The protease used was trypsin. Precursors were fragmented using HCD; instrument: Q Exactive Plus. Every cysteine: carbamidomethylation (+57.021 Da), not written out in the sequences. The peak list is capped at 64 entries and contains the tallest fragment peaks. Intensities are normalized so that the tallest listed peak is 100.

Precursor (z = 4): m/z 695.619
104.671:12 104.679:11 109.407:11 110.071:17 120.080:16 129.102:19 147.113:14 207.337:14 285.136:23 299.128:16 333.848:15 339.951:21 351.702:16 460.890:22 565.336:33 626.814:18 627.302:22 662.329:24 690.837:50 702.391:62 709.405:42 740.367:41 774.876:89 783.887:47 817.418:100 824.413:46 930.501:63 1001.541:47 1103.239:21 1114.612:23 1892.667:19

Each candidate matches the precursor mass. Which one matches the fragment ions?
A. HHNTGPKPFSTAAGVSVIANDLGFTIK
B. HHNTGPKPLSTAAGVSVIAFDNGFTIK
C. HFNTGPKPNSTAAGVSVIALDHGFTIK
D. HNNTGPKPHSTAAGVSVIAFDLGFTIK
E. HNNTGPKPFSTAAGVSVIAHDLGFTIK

C - HFNTGPKPNSTAAGVSVIALDHGFTIK.

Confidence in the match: 99%
Fragment assignments:
ion	m/z
Imm-H	110.071
Imm-F	120.080
y_1-H2O	129.102
y_1	147.113
b_2	285.136
y_6++	351.702
b_14+++	460.890
y_5	565.336
b_12++	626.814
b_13++	662.329
b_14++	690.837
y_6	702.391
y_21+++	709.405
b_15++	740.367
b_16-H2O++	774.876
b_16++	783.887
y_7	817.418
b_17-H2O++	824.413
y_8	930.501
y_9	1001.541
y_10	1114.612